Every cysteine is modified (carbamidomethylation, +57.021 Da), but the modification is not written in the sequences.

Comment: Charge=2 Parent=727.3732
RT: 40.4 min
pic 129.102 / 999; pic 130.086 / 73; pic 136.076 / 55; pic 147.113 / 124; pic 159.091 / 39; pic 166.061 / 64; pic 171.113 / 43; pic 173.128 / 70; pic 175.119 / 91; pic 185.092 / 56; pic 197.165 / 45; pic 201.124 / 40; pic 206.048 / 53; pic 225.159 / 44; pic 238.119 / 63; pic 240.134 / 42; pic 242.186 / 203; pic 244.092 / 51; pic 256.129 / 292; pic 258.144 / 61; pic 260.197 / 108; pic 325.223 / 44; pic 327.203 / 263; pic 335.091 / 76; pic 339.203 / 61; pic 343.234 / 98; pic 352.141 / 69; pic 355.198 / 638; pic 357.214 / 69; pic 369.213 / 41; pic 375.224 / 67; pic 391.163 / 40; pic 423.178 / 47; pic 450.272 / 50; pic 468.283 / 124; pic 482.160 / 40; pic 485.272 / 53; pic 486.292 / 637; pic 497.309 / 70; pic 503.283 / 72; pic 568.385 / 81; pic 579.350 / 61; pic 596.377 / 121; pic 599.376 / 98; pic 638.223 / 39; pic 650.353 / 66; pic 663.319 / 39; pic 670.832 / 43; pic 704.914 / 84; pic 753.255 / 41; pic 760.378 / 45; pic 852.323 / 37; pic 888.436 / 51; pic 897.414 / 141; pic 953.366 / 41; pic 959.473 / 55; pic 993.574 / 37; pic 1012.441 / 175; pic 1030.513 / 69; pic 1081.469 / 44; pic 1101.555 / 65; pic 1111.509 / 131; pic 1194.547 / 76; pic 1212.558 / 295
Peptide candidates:
1. LKTVDSCFQDLK (confident)
Mods: only the fixed ones
Elemental formula: C63H104N16O21S
Monoisotopic mass: 1452.7283 Da
Matched intensity: 41%
Bond coverage: 10 of 11
Protein match: Leucine zipper transcription factor-like protein 1 (LZTFL1, Q9NQ48)
Protein positions: 29-40
Observed mass: 1452.732 Da
Order not fixed by the main ion series: S6-C7
Peak labels: 129.102 (y1-H2O); 130.086 (y1-NH3); 147.113 (y1); 225.159 (b2-NH3); 242.186 (b2); 260.197 (y2); 325.223 (b3-H2O); 343.234 (b3); 357.214 (y3-H2O); 375.224 (y3); 391.163 (int(FQD)); 485.272 (y4-H2O); 503.283 (y4); 650.353 (y5); 670.832 (y11 2+); 897.414 (y7); 1012.441 (y8); 1111.509 (y9); 1194.547 (b10); 1212.558 (y10)

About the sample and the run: Organism of origin: Homo sapiens. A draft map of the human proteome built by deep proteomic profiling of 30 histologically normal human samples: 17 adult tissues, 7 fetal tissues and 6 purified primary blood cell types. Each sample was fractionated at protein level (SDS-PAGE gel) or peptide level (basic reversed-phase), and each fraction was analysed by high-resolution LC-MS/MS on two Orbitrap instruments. Conditions of this sample: clinical group: histologically normal; time: fetal; material: ovary; extract: basic reversed-phase peptide fractionation; method: basic reversed-phase fractionation, LTQ Orbitrap Elite; fraction: 06. The digesting enzyme was trypsin. Method used for fragmentation: HCD.